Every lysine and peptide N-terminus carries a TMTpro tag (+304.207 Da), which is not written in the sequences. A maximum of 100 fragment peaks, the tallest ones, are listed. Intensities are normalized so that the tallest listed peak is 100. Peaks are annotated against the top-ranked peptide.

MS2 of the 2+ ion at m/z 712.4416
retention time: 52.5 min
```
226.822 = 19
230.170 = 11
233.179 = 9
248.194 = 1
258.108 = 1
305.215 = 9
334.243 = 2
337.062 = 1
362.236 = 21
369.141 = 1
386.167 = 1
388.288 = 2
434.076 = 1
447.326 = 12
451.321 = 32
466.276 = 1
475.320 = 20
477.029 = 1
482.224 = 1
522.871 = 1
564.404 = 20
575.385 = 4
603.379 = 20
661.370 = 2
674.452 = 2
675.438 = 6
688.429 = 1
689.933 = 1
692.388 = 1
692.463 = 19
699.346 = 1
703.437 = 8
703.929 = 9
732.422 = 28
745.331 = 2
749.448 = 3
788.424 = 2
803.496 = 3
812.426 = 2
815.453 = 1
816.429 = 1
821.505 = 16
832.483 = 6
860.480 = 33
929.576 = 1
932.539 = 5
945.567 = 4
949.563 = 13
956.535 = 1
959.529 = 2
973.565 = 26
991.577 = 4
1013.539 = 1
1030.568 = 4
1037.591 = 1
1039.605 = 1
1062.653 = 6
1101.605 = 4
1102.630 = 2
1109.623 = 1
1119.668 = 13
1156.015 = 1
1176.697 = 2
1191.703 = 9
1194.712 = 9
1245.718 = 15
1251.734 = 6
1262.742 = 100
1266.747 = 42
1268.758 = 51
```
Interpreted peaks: 451.321: y1, 564.404: y2, 692.463: y3, 821.505: y4, 949.563: y5, 1062.653: y6, 362.236: b1, 475.320: b2, 603.379: b3, 732.422: b4, 860.480: b5, 973.565: b6, 674.452: y3-H2O, 675.438: y3-NH3, 803.496: y4-H2O, 932.539: y5-NH3, 466.276: y5-H2O²⁺, 956.535: b6-NH3, 334.243: a1, 447.326: a2, 575.385: a3, 832.483: a5, 945.567: a6, 703.437: precursor-H2O²⁺, 703.929: precursor-NH3²⁺, 258.108: QE internal, 386.167: QEQ internal, 305.215: tag ion
Shortlist:
  GIQEQLK (0.99)
Mods: only the fixed ones; Molecular formula: C51[13C]14H112N12[15N]4O18; Calculated monoisotopic mass: 1422.8692 Da; Mass error: -0.4 ppm; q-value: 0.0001; Order taken from the database: none

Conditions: Digestion was done with trypsin. For these measurements the instrument was Orbitrap Fusion Lumos.